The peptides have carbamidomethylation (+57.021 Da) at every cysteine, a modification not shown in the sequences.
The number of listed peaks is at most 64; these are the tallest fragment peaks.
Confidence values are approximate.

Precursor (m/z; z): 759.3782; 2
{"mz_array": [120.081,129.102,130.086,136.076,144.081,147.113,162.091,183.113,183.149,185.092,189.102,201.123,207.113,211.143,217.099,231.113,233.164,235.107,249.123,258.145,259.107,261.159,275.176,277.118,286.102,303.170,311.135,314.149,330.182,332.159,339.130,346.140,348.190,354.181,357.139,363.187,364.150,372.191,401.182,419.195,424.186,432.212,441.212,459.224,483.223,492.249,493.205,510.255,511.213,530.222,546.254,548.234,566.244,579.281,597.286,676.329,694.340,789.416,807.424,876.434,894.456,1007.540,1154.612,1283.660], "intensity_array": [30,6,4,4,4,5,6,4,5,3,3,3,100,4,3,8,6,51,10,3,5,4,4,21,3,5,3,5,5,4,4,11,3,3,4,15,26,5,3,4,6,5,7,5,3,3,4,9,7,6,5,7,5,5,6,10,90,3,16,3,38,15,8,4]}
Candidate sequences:
* SFEFLSLPSFSEK (prob. 99%)
Chemical formula: C72H104N14O22; Calculated mass: 1516.7450 Da; Share of listed intensity explained: 86%; Protein: Uroporphyrinogen-III synthase (Mgu, P10746); Species: Homo sapiens; Order taken from the database: S1-F2, S11-E12
Annotated peaks:
  207.113 a2
  694.340 y6
  235.107 b2
  894.456 y8
  120.081 imm(F)
  364.150 b3
  277.118 FE internal
  807.424 y7
  1007.540 y9
  363.187 y3
  346.140 b3-H2O
  249.123 FE-CO internal
  676.329 y6-H2O
  510.255 y4
  1154.612 y10
  511.213 b4
  548.234 PSFSE internal
  129.102 y1-H2O
  233.164 FL-CO internal
  597.286 y5
  424.186 FEF internal
  314.149 PSF-H2O internal
  330.182 FLS-H2O internal
  579.281 y5-H2O
  259.107 FE-H2O internal
  147.113 y1
  183.149 LP-CO internal
  211.143 LP internal
  493.205 b4-H2O
  183.113 LS-H2O internal
  419.195 PSFS internal
  130.086 y1-NH3
  1283.660 y11
  332.159 PSF internal
  261.159 FL internal
  348.190 FLS internal
  201.123 LS internal
  217.099 b2-H2O
  258.145 y2-H2O
  185.092 PS internal
  492.249 y4-H2O
  789.416 y7-H2O
  483.223 a4

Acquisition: Material from Homo sapiens was analysed. The fragments were produced by HCD.